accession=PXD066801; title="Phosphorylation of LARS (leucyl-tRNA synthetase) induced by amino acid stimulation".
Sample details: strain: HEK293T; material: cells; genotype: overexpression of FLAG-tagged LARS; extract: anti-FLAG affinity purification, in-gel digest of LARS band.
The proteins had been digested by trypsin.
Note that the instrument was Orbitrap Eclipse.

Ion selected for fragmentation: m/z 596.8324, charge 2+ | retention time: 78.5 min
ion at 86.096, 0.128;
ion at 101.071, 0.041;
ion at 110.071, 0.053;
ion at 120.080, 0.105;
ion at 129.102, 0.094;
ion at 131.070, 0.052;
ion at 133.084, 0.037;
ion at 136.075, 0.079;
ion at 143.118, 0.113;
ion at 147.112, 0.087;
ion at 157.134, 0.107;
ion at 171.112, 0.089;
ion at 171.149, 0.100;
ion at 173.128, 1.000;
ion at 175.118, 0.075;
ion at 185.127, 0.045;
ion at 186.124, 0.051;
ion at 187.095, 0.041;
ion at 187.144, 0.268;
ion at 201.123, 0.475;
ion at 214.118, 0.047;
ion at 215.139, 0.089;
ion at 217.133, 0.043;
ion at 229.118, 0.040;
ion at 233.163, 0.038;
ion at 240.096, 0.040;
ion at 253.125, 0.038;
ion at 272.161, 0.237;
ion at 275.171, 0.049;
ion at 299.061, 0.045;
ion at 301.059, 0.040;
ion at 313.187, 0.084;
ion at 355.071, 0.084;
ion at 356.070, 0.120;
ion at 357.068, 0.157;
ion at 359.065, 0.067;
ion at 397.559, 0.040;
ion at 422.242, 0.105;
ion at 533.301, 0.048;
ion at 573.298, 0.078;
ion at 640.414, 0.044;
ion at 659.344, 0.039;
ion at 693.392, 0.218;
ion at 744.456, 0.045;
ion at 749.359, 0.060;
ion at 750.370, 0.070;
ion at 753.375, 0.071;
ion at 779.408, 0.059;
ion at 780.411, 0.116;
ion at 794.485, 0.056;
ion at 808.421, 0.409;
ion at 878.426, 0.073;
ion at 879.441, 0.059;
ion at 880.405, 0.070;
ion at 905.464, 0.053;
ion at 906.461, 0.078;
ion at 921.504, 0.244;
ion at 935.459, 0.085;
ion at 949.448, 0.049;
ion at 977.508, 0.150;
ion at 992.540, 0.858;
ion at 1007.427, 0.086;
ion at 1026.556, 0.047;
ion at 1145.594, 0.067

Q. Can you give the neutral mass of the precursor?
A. First m/z − 1.00728, then × 2: 1191.650 Da.

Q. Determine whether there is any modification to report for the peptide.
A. Nope.

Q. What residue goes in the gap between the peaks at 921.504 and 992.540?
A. The residue matching the gap of 71.036 is alanine (A), residue mass 71.037.

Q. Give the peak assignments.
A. imm. L/I 86.096, imm. Q 101.071, imm. F 120.080, y1-H2O 129.102, int VA-CO 143.118, y1 147.112, int AL-CO 157.134, int VA 171.112, a2 173.128, int AL 185.127, int TL-CO 187.144, b2 201.123, int TL 215.139, int LD 229.118, b3 272.161, y2 275.171, y3 422.242, y6 693.392, y7 808.421, y8 921.504, y9 992.540

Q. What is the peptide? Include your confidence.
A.
- TVALDGTLFQK - 0.99

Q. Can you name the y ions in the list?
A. y1, y2, y3, y6, y7, y8 and y9.